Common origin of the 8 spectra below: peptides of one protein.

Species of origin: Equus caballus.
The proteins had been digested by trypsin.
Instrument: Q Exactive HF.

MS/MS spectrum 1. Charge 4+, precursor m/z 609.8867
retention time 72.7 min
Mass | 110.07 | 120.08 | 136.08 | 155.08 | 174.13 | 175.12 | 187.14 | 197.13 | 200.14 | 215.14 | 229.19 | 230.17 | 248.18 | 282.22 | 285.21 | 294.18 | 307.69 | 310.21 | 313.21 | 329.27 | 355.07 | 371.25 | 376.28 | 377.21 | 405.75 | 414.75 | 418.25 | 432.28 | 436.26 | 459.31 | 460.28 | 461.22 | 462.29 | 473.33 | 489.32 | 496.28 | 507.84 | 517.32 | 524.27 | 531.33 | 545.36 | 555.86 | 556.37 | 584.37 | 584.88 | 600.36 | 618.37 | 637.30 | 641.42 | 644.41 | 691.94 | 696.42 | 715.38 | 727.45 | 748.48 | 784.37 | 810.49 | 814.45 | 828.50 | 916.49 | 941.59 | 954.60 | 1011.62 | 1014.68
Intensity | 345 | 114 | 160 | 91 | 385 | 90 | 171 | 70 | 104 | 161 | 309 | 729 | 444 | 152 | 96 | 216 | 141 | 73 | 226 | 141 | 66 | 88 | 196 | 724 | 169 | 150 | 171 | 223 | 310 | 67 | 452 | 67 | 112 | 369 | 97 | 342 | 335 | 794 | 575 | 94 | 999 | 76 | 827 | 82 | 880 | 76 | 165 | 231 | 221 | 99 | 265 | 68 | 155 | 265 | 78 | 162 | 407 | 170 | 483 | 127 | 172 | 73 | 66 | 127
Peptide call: (+229.16)-TSVPITIITLGPPSK(+229.16)PK(+229.16) 99%
Marked peaks: {"230.17": "tag ion", "310.21": "int VPI", "371.25": "y6 3+", "376.28": "y1", "418.25": "b2", "459.31": "y4 2+", "473.33": "y2", "489.32": "a3", "507.84": "y5 2+", "517.32": "b3", "556.37": "y6 2+", "584.88": "y7 2+", "641.42": "y8 2+", "691.94": "y9 2+", "727.45": "b5", "748.48": "y10 2+", "810.49": "b6-H2O", "828.50": "b6", "941.59": "b7", "1014.68": "y5"}

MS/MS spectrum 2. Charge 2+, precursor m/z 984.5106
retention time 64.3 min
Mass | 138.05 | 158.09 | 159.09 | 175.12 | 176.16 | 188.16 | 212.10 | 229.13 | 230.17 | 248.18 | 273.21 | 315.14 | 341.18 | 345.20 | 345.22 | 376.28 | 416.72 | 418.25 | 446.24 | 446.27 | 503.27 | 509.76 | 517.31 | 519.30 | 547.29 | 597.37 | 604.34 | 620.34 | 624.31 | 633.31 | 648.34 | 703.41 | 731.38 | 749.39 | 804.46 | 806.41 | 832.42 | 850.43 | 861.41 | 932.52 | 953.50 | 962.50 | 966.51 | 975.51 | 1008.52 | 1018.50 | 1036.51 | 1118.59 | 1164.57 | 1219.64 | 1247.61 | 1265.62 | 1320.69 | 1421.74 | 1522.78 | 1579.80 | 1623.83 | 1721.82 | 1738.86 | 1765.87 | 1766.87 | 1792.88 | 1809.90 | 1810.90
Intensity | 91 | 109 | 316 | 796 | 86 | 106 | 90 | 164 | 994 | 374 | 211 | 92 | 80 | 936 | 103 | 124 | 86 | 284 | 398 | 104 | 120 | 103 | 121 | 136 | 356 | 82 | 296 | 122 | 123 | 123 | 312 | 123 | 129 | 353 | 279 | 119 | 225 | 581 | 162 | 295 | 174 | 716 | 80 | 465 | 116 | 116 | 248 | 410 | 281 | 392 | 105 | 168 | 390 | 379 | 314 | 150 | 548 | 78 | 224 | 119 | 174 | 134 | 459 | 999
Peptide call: (+229.16)-DTTTTTWQTVSATVAR 99%
Marked peaks: {"158.09": "y1-NH3", "159.09": "Imm-W", "175.12": "y1", "229.13": "y2-NH3", "230.17": "tag ion", "315.14": "int WQ", "345.20": "b1", "345.22": "y3", "418.25": "a2", "446.24": "b2", "446.27": "y4", "517.31": "y5", "519.30": "a3", "547.29": "b3", "604.34": "y6", "620.34": "a4", "648.34": "b4", "703.41": "y7", "731.38": "b5-H2O", "749.39": "b5", "804.46": "y8", "832.42": "b6-H2O", "850.43": "b6", "932.52": "y9", "975.51": "prec-H2O 2+", "1008.52": "a7", "1018.50": "b7-H2O", "1036.51": "b7", "1118.59": "y10", "1164.57": "b8", "1219.64": "y11", "1247.61": "b9-H2O", "1265.62": "b9", "1320.69": "y12", "1421.74": "y13"}

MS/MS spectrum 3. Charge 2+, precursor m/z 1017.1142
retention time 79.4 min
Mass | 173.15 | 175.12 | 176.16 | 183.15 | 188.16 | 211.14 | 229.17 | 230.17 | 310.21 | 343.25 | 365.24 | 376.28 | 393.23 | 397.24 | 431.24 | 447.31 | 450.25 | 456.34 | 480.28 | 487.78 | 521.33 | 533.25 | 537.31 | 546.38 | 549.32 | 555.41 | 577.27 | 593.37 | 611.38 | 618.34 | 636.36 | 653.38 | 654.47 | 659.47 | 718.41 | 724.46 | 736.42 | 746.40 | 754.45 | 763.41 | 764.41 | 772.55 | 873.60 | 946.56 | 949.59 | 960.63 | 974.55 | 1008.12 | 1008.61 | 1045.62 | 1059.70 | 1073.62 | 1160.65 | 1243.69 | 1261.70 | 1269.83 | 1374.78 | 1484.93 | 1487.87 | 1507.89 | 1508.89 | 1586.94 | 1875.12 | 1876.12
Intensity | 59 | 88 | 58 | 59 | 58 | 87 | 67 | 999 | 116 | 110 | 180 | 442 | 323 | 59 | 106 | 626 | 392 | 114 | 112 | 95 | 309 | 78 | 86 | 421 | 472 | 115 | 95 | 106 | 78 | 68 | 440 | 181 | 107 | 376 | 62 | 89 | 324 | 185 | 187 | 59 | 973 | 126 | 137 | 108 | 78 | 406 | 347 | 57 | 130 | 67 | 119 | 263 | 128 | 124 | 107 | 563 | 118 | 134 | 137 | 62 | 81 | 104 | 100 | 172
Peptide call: (+229.16)-YGVSQPLVSTIIVAK(+229.16) 99%
Marked peaks: {"183.15": "int PL-CO", "211.14": "int PL", "230.17": "tag ion", "310.21": "int PLV", "365.24": "a1", "376.28": "y1", "393.23": "b1", "397.24": "int PLVS", "447.31": "y2", "450.25": "b2", "521.33": "a3", "546.38": "y3", "549.32": "b3", "611.38": "int PLVSTI", "618.34": "b4-H2O", "636.36": "b4", "659.47": "y4", "736.42": "a5", "746.40": "b5-H2O", "764.41": "b5", "772.55": "y5", "873.60": "y6", "946.56": "a7", "960.63": "y7", "974.55": "b7", "1008.12": "prec-H2O 2+", "1008.61": "prec-NH3 2+", "1045.62": "a8", "1059.70": "y8", "1073.62": "b8", "1160.65": "b9", "1243.69": "b10-H2O", "1261.70": "b10", "1269.83": "y10", "1374.78": "b11", "1484.93": "y12", "1487.87": "b12", "1586.94": "b13"}

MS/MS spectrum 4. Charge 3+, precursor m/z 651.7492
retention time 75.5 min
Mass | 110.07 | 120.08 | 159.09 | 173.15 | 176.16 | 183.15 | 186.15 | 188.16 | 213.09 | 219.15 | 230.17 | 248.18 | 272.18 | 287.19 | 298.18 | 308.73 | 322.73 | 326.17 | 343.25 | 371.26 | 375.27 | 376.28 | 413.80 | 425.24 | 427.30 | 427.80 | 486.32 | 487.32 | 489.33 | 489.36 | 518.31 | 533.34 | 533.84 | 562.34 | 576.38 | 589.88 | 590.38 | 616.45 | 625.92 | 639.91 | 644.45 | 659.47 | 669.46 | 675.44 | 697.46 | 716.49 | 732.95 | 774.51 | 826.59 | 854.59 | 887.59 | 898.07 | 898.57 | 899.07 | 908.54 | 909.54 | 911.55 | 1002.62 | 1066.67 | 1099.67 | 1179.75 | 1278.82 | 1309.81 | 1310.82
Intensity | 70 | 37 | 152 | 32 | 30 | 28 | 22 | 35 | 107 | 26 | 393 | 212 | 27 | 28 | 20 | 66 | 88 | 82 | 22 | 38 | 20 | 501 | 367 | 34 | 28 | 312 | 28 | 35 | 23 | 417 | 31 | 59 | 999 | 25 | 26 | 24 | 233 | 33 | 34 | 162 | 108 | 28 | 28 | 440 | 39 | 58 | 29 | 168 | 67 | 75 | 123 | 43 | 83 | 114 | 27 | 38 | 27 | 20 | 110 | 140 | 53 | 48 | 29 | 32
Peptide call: (+229.16)-GK(+229.16)PIPDIVWLK(+229.16) 99%
Marked peaks: {"159.09": "Imm-W", "213.09": "int PD", "230.17": "tag ion", "287.19": "b1", "322.73": "b2 2+", "326.17": "int IPD", "371.26": "b3 2+", "376.28": "y1", "425.24": "int PDIV", "427.80": "b4 2+", "489.36": "y2", "533.84": "b6 2+", "590.38": "b7 2+", "616.45": "a2", "639.91": "b8 2+", "644.45": "b2", "675.44": "y3", "732.95": "b9 2+", "774.51": "y4", "826.59": "a4", "854.59": "b4", "887.59": "y5", "1002.62": "y6", "1066.67": "b6", "1099.67": "y7", "1179.75": "b7", "1278.82": "b8", "1309.81": "y9", "1310.82": "y9 iso1"}

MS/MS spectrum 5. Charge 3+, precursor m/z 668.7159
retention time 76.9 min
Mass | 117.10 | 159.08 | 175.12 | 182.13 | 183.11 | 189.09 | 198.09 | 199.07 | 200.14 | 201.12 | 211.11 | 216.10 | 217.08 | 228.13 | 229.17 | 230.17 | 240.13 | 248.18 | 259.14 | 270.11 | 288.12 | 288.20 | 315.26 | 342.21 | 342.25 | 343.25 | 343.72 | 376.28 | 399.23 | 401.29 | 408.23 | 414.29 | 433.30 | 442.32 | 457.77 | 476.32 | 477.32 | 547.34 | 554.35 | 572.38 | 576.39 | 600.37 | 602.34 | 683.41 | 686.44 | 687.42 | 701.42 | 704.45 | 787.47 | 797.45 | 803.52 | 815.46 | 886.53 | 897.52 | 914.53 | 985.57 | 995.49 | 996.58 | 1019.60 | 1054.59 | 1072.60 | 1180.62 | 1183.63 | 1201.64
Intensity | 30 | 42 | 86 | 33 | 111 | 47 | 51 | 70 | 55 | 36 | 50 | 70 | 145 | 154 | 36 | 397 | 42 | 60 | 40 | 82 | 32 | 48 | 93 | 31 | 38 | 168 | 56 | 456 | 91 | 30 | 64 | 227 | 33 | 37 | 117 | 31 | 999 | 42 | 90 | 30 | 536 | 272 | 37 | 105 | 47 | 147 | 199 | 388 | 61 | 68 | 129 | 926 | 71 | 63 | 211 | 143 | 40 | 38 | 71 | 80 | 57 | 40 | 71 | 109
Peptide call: (+229.16)-LAWTNVASEVQVTK(+229.16) 99%
Marked peaks: {"159.08": "int AS", "183.11": "int VT-H2O", "189.09": "int SE-CO", "198.09": "int TN-H2O", "199.07": "int SE-H2O", "200.14": "int VQ-CO", "201.12": "int VT", "216.10": "int TN", "217.08": "int SE", "228.13": "int VQ", "230.17": "tag ion", "270.11": "int ASE-H2O", "288.12": "int ASE", "315.26": "a1", "343.25": "b1", "343.72": "y4-H2O 2+", "376.28": "y1", "414.29": "b2", "477.32": "y2", "572.38": "a3", "576.39": "y3", "600.37": "b3", "683.41": "b4-H2O", "686.44": "y4-H2O", "687.42": "y4-NH3", "701.42": "b4", "704.45": "y4", "787.47": "a5", "797.45": "b5-H2O", "803.52": "y5", "815.46": "b5", "886.53": "a6", "914.53": "b6", "985.57": "b7", "1019.60": "y7", "1054.59": "b8-H2O", "1072.60": "b8", "1183.63": "b9-H2O", "1201.64": "b9"}

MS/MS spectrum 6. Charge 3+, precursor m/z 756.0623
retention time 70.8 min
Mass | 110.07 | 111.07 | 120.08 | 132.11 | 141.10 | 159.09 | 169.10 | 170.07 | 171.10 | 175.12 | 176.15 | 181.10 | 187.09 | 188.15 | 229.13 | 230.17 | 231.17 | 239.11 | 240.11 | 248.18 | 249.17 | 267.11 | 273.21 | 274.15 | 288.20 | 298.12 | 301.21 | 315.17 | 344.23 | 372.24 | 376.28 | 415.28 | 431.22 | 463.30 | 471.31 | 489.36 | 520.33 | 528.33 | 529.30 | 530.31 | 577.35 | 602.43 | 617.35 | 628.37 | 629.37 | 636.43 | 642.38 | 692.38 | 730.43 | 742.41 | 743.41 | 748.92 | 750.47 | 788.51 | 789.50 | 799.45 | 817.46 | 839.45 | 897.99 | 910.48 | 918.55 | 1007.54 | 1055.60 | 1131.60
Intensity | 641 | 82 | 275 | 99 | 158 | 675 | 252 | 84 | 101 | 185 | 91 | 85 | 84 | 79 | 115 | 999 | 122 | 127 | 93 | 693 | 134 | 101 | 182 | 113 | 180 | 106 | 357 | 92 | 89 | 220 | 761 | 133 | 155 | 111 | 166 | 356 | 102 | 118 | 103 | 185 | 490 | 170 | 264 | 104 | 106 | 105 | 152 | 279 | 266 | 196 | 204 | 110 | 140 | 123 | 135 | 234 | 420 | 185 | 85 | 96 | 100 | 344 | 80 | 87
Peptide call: (+229.16)-NSVSLSWQQPAFDGGSK(+229.16) 99%
Marked peaks: {"120.08": "Imm-F", "159.09": "Imm-W", "230.17": "tag ion", "231.17": "tag ion iso1", "376.28": "y1", "520.33": "y3", "530.31": "b3", "577.35": "y4", "617.35": "b4", "692.38": "y5", "730.43": "b5", "799.45": "b6-H2O", "817.46": "b6", "839.45": "y6", "910.48": "y7", "1007.54": "y8", "1131.60": "b8"}
Looks chimeric with: (+229.16)-APMVNPTLGVHEADLLK(+229.16), 3+, precursor 755.10. Ions: y2 489.36, b3 529.30, b4 628.37, b5 742.41, y5 788.51

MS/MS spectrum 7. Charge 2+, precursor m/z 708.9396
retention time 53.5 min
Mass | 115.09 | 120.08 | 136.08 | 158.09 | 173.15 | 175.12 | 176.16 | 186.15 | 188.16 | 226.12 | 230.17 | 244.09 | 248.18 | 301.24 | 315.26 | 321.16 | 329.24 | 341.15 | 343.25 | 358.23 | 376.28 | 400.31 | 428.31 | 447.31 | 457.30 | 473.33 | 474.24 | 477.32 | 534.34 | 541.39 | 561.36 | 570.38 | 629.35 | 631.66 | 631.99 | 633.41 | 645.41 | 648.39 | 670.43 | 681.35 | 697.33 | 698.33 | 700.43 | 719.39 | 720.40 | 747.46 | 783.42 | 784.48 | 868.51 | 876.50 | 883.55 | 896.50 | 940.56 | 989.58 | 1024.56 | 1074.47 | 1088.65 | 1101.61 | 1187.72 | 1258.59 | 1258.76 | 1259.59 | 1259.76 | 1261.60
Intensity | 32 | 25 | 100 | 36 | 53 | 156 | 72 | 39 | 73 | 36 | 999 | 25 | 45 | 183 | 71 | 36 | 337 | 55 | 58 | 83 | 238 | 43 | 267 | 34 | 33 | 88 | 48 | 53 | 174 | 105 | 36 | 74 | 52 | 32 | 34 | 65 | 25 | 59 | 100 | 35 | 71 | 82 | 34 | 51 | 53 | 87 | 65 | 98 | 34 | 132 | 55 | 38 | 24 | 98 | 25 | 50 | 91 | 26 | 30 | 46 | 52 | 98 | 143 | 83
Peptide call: (+229.16)-VVIENVGTK(+229.16) 99%
Marked peaks: {"230.17": "tag ion", "301.24": "a1", "329.24": "b1", "376.28": "y1", "400.31": "a2", "428.31": "b2", "477.32": "y2", "534.34": "y3", "541.39": "b3", "633.41": "y4", "670.43": "b4", "700.43": "prec-NH3 2+", "747.46": "y5", "784.48": "b5", "876.50": "y6", "883.55": "b6", "940.56": "b7", "989.58": "y7", "1088.65": "y8"}

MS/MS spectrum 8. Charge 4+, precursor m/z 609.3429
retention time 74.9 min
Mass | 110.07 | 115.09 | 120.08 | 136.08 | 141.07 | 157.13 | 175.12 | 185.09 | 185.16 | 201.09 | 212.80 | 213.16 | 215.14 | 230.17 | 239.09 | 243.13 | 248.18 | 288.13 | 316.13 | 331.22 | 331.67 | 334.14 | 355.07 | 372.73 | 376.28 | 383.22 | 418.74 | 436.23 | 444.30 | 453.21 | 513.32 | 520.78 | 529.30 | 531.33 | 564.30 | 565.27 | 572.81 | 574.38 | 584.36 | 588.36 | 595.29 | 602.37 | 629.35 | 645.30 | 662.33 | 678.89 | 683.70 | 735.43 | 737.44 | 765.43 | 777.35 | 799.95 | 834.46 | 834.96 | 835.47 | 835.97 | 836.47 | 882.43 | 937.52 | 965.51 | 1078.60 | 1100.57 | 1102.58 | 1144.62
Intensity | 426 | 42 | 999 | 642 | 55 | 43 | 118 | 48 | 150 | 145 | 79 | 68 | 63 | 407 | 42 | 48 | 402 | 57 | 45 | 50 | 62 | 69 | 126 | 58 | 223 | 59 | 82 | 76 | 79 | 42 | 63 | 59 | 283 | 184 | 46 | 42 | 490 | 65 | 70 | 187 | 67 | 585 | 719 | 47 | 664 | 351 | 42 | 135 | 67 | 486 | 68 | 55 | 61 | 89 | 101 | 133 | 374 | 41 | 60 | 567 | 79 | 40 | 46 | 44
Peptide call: (+229.16)-TLSAYAELVISPSERPDK(+229.16) 99%
Marked peaks: {"136.08": "Imm-Y", "185.09": "int SP", "185.16": "int LV-CO", "201.09": "int AE", "213.16": "int LV", "215.14": "int EL-CO", "230.17": "tag ion", "243.13": "int EL", "331.22": "b1", "372.73": "y4 2+", "376.28": "y1", "444.30": "b2", "513.32": "b3-H2O", "520.78": "y7-NH3 2+", "529.30": "y7 2+", "531.33": "b3", "564.30": "y8-NH3 2+", "572.81": "y8 2+", "574.38": "a4", "584.36": "b4-H2O", "588.36": "y3", "602.37": "b4", "629.35": "y9 2+", "678.89": "y10 2+", "735.43": "y11 2+", "737.44": "a5", "765.43": "b5", "799.95": "y12 2+", "835.47": "y13 2+", "835.97": "y13 2+ iso1", "836.47": "b6", "937.52": "a7", "965.51": "b7", "1078.60": "b8", "1144.62": "y8"}

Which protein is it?
Titin (TTN, A0A5F5PKC5).